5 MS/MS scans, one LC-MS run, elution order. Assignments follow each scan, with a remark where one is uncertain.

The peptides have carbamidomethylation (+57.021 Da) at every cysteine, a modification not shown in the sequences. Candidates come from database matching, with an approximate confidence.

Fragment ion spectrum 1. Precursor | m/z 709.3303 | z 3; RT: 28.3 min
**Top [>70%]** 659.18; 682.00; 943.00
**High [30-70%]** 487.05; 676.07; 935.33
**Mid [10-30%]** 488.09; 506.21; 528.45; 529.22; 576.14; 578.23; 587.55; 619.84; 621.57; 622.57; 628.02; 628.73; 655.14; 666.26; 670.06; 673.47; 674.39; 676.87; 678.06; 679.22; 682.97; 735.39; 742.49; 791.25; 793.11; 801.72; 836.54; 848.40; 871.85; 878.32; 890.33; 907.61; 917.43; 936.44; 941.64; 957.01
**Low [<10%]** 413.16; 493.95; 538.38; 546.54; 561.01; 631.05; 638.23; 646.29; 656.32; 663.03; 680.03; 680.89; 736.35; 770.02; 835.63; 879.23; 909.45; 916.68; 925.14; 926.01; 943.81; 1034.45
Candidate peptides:
1. IQAAASTPTNATAASDANTGDR, carrying a sodium ion in place of a proton (+21.982 Da) at an undetermined site, 40%
Neutral mass: 2124.969 Da
Explained peaks:
943.00	y20²⁺
793.11	y16²⁺
871.85	y18²⁺
907.61	y19²⁺
655.14	y6
742.49	y15²⁺
836.54	y17²⁺
656.32	y6 isotope

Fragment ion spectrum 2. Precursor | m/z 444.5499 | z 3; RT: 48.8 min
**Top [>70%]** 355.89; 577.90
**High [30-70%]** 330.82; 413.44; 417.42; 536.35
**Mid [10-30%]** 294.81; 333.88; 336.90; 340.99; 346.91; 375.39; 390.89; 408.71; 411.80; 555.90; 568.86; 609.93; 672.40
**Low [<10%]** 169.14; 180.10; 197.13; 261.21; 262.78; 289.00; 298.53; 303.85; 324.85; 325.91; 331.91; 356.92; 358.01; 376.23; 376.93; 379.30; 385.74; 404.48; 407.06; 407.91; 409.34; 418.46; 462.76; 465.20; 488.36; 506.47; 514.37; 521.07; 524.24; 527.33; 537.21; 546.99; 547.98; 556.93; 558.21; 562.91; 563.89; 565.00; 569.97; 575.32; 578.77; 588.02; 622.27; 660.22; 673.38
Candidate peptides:
1. IM[Oxidation]FVDPSLTVR, carrying a calcium ion in place of two protons (+37.947 Da) at an undetermined site, 90%
Neutral mass: 1330.628 Da
Explained peaks:
536.35	y9²⁺
413.44	y7²⁺
330.82	b5²⁺
336.90	y6²⁺
609.93	y10²⁺
375.39	y3
672.40	y6
488.36	y4
527.33	y9-H2O²⁺
575.32	y5
660.22	b5
673.38	y6 isotope
376.23	y3 isotope
261.21	b2

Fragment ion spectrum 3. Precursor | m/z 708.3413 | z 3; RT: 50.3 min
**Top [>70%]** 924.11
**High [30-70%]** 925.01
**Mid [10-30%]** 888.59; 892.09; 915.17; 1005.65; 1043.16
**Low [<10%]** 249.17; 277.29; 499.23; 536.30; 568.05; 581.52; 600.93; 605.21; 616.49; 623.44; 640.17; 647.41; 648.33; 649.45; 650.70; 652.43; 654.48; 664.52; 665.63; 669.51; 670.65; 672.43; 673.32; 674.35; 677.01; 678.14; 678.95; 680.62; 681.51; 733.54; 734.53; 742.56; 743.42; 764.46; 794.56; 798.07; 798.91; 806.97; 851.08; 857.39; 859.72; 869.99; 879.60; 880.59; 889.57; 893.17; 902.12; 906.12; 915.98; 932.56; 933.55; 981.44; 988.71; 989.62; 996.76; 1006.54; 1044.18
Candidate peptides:
1. LYAYEPADTALLLDNM[Oxidation]KK with a calcium ion in place of two protons (+37.947 Da); the site is not settled, 90%
Neutral mass: 2122.002 Da
Explained peaks:
924.11	y16²⁺
888.59	y15²⁺
915.17	y16-H2O²⁺
1005.65	y17²⁺
249.17	a2
742.56	y13²⁺
277.29	b2
806.97	y14²⁺
764.46	y6
640.17	b5
536.30	y4

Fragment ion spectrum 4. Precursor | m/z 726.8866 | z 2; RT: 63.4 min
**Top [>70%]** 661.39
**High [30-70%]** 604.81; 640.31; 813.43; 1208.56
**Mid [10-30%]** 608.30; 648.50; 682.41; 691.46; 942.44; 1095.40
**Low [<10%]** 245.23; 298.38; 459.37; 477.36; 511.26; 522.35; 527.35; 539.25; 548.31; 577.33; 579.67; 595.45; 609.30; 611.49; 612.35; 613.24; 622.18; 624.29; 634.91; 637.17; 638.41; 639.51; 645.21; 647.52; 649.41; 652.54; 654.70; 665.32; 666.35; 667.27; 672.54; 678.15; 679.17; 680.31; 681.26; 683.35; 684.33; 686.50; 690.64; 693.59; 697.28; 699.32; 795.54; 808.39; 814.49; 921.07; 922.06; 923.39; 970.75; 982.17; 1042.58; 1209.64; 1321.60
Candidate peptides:
1. LYAYEPADTALLL, 99%
Neutral mass: 1451.759 Da
Residues the ladder does not order: L1-Y4, P6-A7, T9-A10
Explained peaks:
1208.56	b11
813.43	y8
640.31	b5
1095.40	b10
942.44	y9
622.18	b5-H2O
923.39	b8
1209.64	b11 isotope
511.26	b4
814.49	y8 isotope
612.35	a5
808.39	b7
245.23	y2

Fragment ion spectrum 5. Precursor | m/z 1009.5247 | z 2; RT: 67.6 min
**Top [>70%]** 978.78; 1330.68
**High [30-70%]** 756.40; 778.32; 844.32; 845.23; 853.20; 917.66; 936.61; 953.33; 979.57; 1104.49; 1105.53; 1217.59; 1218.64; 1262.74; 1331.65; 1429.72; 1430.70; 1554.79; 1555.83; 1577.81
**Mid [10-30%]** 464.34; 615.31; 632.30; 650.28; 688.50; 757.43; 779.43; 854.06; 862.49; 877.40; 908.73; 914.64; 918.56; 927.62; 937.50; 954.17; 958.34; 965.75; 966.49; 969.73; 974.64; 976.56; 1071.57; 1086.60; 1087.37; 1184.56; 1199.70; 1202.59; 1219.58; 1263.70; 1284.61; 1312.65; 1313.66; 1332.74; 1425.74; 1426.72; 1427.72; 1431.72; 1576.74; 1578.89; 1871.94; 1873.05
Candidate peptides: none found
Neutral mass: 2017.035 Da

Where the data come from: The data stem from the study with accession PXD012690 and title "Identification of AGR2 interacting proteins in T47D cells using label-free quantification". The sample was taken from Homo sapiens. Experimental condition: strain: T47D; material: cell lysate pull-down eluate; medium: DMEM high glucose with 10% fetal bovine serum. The peptides result from digestion with trypsin. Run on LTQ Orbitrap Velos, fragmented with CID. MS2 resolution: low (0.5 m/z tolerance).